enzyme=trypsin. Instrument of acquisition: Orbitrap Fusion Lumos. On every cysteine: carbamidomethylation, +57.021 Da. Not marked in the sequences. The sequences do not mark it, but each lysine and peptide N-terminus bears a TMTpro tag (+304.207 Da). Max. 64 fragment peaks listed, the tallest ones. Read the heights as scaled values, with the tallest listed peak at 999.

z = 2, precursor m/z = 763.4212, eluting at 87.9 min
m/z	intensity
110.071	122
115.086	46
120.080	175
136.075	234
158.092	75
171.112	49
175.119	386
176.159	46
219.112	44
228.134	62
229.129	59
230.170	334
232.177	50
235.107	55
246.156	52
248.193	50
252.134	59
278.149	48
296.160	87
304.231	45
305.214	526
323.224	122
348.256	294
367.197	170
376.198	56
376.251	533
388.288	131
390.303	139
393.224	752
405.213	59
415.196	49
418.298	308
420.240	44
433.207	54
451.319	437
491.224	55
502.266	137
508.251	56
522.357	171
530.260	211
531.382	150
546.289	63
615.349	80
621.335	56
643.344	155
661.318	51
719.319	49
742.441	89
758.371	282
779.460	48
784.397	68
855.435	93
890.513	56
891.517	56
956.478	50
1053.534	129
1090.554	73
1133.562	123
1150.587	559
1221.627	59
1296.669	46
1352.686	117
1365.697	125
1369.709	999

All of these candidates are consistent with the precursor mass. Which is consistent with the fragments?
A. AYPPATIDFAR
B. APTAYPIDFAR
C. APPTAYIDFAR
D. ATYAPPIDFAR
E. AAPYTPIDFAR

C
b and y ions matched in the spectrum: 7 for A, 8 for B, 12 for C, 7 for D and 7 for E.

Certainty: 99%
Matched peaks: 175.119 (y(1) +R), 246.156 (y(2) +A), 393.224 (y(3) +F), 508.251 (y(4) +D), 621.335 (y(5) +I), 784.397 (y(6) +Y), 855.435 (y(7) +A), 956.478 (y(8) +T), 1053.534 (y(9) +P), 1150.587 (y(10) +P), 376.251 (b(1) +A), 742.441 (b(5)), 158.092 (y(1)-NH3), 229.129 (y(2)-NH3), 376.198 (y(3)-NH3), 491.224 (y(4)-NH3), 1133.562 (y(10)-NH3), 348.256 (a(1)), 278.149 (int(PPT-H2O)), 296.160 (int(PPT)), 367.197 (int(PPTA)), 433.207 (int(PTAY)), 530.260 (int(PPTAY)), 546.289 (int(PTAYI)), 643.344 (int(PPTAYI)), 661.318 (int(PTAYID)), 120.080 (Imm-F), 136.075 (Imm-Y), 305.214 (whole tag)